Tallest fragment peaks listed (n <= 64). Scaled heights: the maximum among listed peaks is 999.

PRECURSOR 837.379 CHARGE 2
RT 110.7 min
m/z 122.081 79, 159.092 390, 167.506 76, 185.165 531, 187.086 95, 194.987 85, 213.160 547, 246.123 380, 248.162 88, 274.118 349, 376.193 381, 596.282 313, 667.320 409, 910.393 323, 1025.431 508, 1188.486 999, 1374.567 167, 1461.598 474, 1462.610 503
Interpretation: LVSWYDNEAGYSNR
Est. probability: 99%
Molecular formula: C74H104N20O25; Monoisotopic mass: 1672.7481 Da; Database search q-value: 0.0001
Annotated peaks: y10 at 1188.49, b2 at 213.16, a2 at 185.17, y9 at 1025.43, y12 M+1 at 1462.61, y12 at 1461.60, y6 at 667.32, immonium W at 159.09, y3 at 376.19, int(SW-CO) at 246.12, int(SW) at 274.12, y8 at 910.39, y5 at 596.28, y11 at 1374.57

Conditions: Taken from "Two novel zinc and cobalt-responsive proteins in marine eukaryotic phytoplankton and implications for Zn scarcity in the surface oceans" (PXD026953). Sample details: organism: Thalassiosira pseudonana; strain: CCMP1335; material: whole cells; treatment: zinc added (no cobalt); time: log phase; medium: EDTA-buffered trace metal seawater medium. Proteins were cut into peptides with trypsin. Recorded on Q Exactive.